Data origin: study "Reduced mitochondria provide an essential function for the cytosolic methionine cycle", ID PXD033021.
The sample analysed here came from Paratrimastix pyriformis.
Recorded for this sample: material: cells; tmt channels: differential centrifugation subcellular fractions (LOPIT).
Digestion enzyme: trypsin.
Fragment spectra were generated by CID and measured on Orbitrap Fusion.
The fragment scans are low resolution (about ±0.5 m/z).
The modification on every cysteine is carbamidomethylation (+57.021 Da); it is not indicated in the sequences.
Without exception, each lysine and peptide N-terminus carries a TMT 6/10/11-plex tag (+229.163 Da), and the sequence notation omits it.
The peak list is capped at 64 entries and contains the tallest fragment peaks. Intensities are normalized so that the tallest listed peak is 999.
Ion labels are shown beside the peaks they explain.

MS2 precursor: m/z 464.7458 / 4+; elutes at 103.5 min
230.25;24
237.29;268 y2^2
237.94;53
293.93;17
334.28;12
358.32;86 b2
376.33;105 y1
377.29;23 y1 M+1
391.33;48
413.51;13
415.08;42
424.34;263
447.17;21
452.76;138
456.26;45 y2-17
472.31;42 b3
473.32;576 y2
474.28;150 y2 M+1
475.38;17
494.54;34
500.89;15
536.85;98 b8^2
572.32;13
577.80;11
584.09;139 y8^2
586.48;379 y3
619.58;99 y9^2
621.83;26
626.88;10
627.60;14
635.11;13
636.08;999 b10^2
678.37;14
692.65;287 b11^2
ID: AGNFADNDVVIPK with a calcium ion in place of two protons (+37.947 Da); the site is not settled, 90%
From protein: 60S acidic ribosomal protein P0 (PAPYR_723, A0ABQ8UW67)
Location: 116-128
Precursor neutral mass: 1854.954 Da